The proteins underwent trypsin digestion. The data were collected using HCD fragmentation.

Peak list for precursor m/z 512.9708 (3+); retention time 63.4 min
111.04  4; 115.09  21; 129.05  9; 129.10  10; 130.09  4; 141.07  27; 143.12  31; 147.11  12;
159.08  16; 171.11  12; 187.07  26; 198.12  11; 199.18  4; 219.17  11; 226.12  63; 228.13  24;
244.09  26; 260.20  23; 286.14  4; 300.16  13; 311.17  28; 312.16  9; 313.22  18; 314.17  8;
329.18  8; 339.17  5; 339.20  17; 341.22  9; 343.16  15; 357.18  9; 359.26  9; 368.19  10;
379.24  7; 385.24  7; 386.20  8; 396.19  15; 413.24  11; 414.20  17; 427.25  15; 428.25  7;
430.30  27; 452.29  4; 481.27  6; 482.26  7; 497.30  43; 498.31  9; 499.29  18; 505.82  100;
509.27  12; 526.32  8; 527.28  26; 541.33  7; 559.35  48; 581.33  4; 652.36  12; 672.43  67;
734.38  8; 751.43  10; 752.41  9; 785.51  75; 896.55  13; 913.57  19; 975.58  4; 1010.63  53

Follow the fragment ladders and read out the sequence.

Precursor at m/z 512.9708 and 3+, hence neutral mass 1535.891 Da.

The y-ion series, read from the C-terminus, with a start of 19.018 (water plus a proton):
y1 147.11: +128.09 = K
y2 260.20: +113.09 = L/I
y3 359.26: +99.06 = V
y4 430.30: +71.04 = A
y5 559.35: +129.05 = E
y6 672.43: +113.08 = L/I
y7 785.51: +113.08 = L/I
y8 913.57: +128.06 = Q
y9 1010.63: +97.06 = P
Remaining mass between the last y ion and MH+: 526.27 = residues left unassigned

b series, read from the N-terminus, starting from a proton (1.007):
b(n) 187.07: +186.06 = maybe W, or A + D, or E + G; order not shown
b(n) 244.09: +57.02 = G
b(n) 357.18: +113.09 = L/I
b(n) 414.20: +57.02 = G
b(n) 527.28: +113.08 = L/I

These steps get as far as <gap 186.06>GLGLPQLLEAVLK, leaving the gaps open. Each L may be isoleucine.

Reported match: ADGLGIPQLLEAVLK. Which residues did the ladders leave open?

186.06 = AD (calculated 186.064)
The whole peptide comes to 1535.892 Da, against 1535.891 measured.

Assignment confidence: 0.99
Ions assigned: y1-H2O at 129.10, y1-NH3 at 130.09, GL-CO internal at 143.12, y1 at 147.11, a2 at 159.08, GL internal at 171.11, b2 at 187.07, PQ-CO internal at 198.12, PQ internal at 226.12, GLG internal at 228.13, b3 at 244.09, y2 at 260.20, DGL internal at 286.14, EAV internal at 300.16, LEA internal at 314.17, a4 at 329.18, b4-H2O at 339.17, IPQ internal at 339.20, GLGI internal at 341.22, DGLG internal at 343.16, b4 at 357.18, y3 at 359.26, a5 at 386.20, b5-H2O at 396.19, LEAV internal at 413.24, b5 at 414.20, LLEA internal at 427.25, y4 at 430.30, IPQL internal at 452.29, y9-NH3++ at 497.30, a6 at 499.29, y9++ at 505.82, b6 at 527.28, y5-H2O at 541.33, y5 at 559.35, PQLLE internal at 581.33, PQLLEA internal at 652.36, y6 at 672.43, b8-H2O at 734.38, y7 at 785.51, y8-NH3 at 896.55, y8 at 913.57, y9 at 1010.63